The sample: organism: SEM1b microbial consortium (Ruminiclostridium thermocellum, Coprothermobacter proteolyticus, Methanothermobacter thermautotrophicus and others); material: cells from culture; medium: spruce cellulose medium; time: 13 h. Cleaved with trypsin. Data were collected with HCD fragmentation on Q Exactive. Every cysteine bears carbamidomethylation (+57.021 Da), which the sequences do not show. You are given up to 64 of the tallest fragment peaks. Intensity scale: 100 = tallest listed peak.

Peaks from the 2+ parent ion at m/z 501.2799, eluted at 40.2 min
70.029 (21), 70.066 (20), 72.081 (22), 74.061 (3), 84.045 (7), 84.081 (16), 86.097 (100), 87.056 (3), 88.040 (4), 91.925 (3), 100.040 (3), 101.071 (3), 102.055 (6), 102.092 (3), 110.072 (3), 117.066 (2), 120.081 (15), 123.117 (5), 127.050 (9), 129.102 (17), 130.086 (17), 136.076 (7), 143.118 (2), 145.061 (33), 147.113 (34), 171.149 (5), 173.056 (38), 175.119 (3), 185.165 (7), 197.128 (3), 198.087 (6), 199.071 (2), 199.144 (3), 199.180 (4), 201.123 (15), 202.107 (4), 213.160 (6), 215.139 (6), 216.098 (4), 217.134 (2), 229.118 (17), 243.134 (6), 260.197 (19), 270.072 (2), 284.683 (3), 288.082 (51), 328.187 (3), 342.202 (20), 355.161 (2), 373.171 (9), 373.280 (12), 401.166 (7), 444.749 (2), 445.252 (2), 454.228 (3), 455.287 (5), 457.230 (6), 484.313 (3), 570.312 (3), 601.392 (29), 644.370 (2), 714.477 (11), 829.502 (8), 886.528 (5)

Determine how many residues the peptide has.
It contains 9 residues.

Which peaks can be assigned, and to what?
72.081 is immonium V; 84.045 is immonium E-18; 84.081 is immonium K-17; 86.097 is immonium L/I; 88.040 is a1; 102.055 is immonium E; 129.102 is y1-18; 130.086 is y1-17; 145.061 is a2; 147.113 is y1; 173.056 is b2; 185.165 is int LV-28; 201.123 is int DL-28; 213.160 is int LV; 215.139 is int EL-28; 229.118 is int DL; 243.134 is int EL; 260.197 is y2; 270.072 is b3-18; 288.082 is b3; 328.187 is int DLV; 342.202 is int LVE; 373.171 is a4; 373.280 is y3; 401.166 is b4; 455.287 is int LVEL; 457.230 is int DLVE; 484.313 is y4-18; 601.392 is y5; 714.477 is y6; 829.502 is y7; 886.528 is y8

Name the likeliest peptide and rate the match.
N[Deamidated]GDLVELIK
P(correct): 99%
Next best: none

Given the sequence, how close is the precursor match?
Calculation gives m/z 501.2793, hence an error of +1.2 ppm.